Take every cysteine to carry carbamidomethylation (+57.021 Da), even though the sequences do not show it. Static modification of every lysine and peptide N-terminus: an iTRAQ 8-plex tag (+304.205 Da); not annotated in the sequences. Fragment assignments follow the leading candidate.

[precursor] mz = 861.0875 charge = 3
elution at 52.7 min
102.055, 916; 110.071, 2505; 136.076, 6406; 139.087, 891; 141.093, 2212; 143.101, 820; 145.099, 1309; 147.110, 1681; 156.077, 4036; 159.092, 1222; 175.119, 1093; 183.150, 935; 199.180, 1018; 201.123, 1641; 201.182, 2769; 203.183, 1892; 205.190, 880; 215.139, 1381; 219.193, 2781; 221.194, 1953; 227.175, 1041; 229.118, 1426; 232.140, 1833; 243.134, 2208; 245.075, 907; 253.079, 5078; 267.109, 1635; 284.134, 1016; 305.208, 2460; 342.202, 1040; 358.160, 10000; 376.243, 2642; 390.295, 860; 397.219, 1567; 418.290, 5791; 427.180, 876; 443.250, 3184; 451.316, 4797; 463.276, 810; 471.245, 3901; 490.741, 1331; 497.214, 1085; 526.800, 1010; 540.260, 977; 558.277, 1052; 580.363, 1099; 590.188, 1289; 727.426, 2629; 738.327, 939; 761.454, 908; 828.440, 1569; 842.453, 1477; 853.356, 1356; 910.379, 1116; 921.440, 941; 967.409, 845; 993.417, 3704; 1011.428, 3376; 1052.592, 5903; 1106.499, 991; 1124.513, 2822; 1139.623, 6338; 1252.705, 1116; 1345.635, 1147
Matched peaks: {"156.077": "y1", "284.134": "y2", "397.219": "y3", "828.440": "y7", "376.243": "b1", "463.276": "b2", "738.327": "b4", "853.356": "b5", "910.379": "b6", "1011.428": "b7", "1124.513": "b8", "267.109": "y2-NH3", "993.417": "b7-H2O", "1106.499": "b8-H2O", "110.071": "immonium H", "305.208": "tag ion"}
Rank 1: ASCDDGTLINDSSLGNFIIQH (near certain)
Molecular formula: C102[13C]7H173N30[15N]O39S
Theoretical neutral mass: 2580.2433 Da
Error: -1.0 ppm
Protein: Leucine rich repeat only protein 3 (A0A2R3SJZ5)
Residues: 331-351
Protein's organism: Penaeus vannamei
Neutral mass: 2580.241 Da
Residues the ladder does not order: C3-D4, I9-L14, G15-I18

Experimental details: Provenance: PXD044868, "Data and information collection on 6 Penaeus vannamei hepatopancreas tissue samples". The analysed material came from Penaeus vannamei. Conditions of this sample: material: hepatopancreas; treatment: white spot syndrome virus infection; time: 12 h post infection. Peptides were produced with trypsin as the protease. MS instrument: Q Exactive HF.